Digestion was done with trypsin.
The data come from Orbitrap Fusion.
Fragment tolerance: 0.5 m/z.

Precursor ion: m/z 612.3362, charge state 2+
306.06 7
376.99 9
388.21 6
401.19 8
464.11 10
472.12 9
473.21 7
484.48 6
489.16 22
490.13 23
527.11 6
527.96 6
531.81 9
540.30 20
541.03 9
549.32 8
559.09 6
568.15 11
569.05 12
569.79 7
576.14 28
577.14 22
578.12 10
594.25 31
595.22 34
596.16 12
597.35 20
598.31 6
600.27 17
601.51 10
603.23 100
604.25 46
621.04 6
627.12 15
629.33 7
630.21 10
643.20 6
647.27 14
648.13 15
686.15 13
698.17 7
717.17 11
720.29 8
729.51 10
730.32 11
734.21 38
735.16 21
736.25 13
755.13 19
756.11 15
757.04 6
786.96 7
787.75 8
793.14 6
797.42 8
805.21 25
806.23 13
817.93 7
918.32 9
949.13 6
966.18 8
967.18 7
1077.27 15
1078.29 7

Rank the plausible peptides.
GFTLASASTIQK (very high, 99%)

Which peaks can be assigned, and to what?
603.23: p-H2O²⁺, 734.21: y7, 576.14: y5, 805.21: y8, 490.13: b5, 489.16: y4, 648.13: b7, 1077.27: b11, 647.27: y6, 806.23: y8 M+1, 717.17: b8-H2O or y7-NH3, 630.21: y6-NH3 or b7-H2O, 472.12: b5-H2O or y4-NH3, 918.32: y9, 401.19: b4-H2O, 1078.29: b11 M+1, 306.06: b3, 629.33: y6-H2O, 388.21: y3

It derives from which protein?
Large ribosomal subunit protein uL18c (KP509_13G022200, A0A8T2TE13), residues 96 to 107.

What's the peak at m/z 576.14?
m/z 576.14 represents y5, namely the last 5 residues (STIQK), charge 1+.

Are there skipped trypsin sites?
Count: 0.

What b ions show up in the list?
b3, b5, b7 and b11.